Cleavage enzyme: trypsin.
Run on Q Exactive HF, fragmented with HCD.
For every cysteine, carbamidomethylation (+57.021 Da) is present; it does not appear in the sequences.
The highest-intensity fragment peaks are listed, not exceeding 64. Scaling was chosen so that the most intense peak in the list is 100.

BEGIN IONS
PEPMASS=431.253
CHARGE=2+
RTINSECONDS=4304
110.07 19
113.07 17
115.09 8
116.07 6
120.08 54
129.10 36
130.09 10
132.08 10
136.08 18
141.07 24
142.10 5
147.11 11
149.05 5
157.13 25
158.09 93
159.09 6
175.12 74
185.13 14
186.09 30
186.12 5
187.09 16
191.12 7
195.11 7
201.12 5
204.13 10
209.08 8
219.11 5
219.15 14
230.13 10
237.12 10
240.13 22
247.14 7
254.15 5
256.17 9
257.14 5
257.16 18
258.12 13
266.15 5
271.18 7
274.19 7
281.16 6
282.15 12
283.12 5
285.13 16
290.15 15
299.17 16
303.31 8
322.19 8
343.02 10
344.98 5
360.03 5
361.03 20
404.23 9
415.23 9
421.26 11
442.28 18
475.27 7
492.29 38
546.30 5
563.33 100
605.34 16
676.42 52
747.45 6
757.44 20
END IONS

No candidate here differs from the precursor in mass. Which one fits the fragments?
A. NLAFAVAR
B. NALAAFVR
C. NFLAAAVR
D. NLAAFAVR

Candidate B, NALAAFVR. Matched b and y ions stand at 4 for A, 9 for B, 3 for C and 6 for D.

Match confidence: 99%
Peak annotations: 175.12 y1; 274.19 y2; 421.26 y3; 492.29 y4; 563.33 y5; 676.42 y6; 747.45 y7; 186.09 b2; 299.17 b3; 257.16 y2-NH3; 404.23 y3-NH3; 475.27 y4-NH3; 546.30 y5-NH3; 281.16 b3-H2O; 282.15 b3-NH3; 158.09 a2; 271.18 a3; 157.13 int AL-CO; 185.13 int AL; 191.12 int AF-CO; 219.11 int AF; 219.15 int FV-CO; 247.14 int FV; 256.17 int ALA; 290.15 int AAF; 120.08 Imm-F